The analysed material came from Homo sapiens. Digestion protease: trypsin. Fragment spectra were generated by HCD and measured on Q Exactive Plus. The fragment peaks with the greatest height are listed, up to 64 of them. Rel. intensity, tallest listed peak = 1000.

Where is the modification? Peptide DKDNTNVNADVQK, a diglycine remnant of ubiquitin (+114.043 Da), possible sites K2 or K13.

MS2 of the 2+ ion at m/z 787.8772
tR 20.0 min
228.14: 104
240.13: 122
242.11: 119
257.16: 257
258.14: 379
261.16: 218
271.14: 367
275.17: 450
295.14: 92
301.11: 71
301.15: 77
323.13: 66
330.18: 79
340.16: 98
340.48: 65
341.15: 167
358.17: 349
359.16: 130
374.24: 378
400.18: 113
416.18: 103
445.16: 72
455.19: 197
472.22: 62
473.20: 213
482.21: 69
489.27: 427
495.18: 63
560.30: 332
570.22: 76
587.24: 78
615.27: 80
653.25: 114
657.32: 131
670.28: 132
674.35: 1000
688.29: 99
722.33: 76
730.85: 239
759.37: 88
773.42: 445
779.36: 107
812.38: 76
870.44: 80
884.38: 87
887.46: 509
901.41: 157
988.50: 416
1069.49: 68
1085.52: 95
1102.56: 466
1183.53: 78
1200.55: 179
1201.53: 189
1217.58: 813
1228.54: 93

y2 at 275.17, y7 at 773.42 and y11 at 1217.58 will fit K2 but will not fit K13. So it is K2: DK[+114.0429]DNTNVNADVQK.

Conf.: 99%
Assigned peaks:
- 275.17: y2
- 374.24: y3
- 489.27: y4
- 560.30: y5
- 674.35: y6
- 773.42: y7
- 887.46: y8
- 988.50: y9
- 1102.56: y10
- 1217.58: y11
- 358.17: b2
- 473.20: b3
- 587.24: b4
- 688.29: b5
- 901.41: b7
- 1201.53: b10
- 257.16: y2-H2O
- 258.14: y2-NH3
- 657.32: y6-NH3
- 870.44: y8-NH3
- 1085.52: y10-NH3
- 1200.55: y11-NH3
- 340.16: b2-H2O
- 341.15: b2-NH3
- 455.19: b3-H2O
- 570.22: b4-NH3
- 670.28: b5-H2O
- 884.38: b7-NH3
- 330.18: a2
- 779.36: precursor-NH3^2
- 228.14: internal-VQ
- 301.11: internal-NAD
- 400.18: internal-VNAD